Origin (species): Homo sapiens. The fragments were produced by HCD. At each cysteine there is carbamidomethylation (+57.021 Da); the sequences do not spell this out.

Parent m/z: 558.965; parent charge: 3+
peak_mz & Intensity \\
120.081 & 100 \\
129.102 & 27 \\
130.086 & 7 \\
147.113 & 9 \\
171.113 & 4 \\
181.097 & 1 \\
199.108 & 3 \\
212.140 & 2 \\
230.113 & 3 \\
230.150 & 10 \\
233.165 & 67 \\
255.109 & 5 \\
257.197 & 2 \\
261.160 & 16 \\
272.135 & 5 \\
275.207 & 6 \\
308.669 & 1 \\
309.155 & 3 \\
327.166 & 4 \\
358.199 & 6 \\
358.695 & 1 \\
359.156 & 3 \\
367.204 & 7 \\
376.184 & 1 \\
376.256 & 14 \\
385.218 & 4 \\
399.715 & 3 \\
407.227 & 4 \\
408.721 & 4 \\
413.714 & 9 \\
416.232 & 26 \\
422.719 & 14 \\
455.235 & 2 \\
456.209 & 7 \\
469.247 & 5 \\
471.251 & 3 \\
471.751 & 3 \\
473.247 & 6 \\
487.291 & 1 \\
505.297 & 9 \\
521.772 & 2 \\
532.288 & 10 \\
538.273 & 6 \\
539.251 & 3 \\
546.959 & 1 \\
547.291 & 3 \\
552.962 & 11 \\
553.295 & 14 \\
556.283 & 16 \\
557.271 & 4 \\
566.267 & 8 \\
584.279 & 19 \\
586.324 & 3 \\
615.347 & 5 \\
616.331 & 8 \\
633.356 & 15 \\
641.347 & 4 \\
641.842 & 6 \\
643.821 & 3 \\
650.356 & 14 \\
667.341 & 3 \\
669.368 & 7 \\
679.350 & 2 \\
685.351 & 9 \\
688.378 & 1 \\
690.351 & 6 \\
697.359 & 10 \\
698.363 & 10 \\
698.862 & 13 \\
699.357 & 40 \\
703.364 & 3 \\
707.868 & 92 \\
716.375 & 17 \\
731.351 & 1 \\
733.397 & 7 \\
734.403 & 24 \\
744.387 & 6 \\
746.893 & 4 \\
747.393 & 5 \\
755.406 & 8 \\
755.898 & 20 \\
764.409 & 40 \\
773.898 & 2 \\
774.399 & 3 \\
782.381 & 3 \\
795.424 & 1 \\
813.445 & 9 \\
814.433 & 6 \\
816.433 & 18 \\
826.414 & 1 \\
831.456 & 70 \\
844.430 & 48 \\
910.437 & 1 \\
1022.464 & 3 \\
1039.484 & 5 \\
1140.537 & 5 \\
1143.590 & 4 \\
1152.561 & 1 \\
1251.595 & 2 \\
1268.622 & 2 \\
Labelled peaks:
* 120.08 = imm F
* 707.87 = y12^2
* 831.46 = y7
* 233.17 = a2
* 844.43 = b7
* 764.41 = y13^2
* 129.10 = y1-H2O
* 416.23 = y7^2
* 734.40 = y6
* 816.43 = a7
* 716.38 = b6
* 261.16 = b2
* 633.36 = y5
* 422.72 = b7^2
* 376.26 = y3
* 553.30 = precursor-NH3^3
* 650.36 = y11^2
* 698.86 = y12-H2O^2
* 552.96 = precursor-H2O^3
* 698.36 = b6-H2O
* 230.15 = internal TK
* 532.29 = b4
* 813.45 = y7-H2O
* 147.11 = y1
* 505.30 = y4
* 413.71 = b7-H2O^2
* 685.35 = internal PTQETK
* 755.41 = y13-H2O^2
* 616.33 = y5-NH3
* 130.09 = y1-NH3
* 456.21 = internal PTQE
* 814.43 = y7-NH3
* 275.21 = y2
* 641.84 = y11-NH3^2
* 615.35 = y5-H2O
* 272.14 = internal DR
* 171.11 = internal PT-CO
* 1143.59 = y10
* 407.23 = y7-H2O^2
* 385.22 = internal LDR
* 641.35 = y11-H2O^2
* 327.17 = internal QPT
* 471.75 = y8-NH3^2
* 199.11 = internal PT
* 309.16 = internal QPT-H2O
* 230.11 = internal TQ
* 359.16 = internal TQE
* 212.14 = internal TK-H2O
* 257.20 = y2-H2O
* 521.77 = b9^2
* 688.38 = a6
* 826.41 = b7-H2O
* 181.10 = internal PT-H2O
* 376.18 = b3
* 308.67 = y5-NH3^2
* 487.29 = y4-H2O
Matches:
1. FLDRPSQPTQETKK, very strong
Mods: none; Calculated monoisotopic mass: 1673.8737 Da; Matched intensity: 77%; Bonds covered: 12 of 13; Species: Homo sapiens; Measured neutral mass: 1673.873 Da; Order taken from the database: P5-S6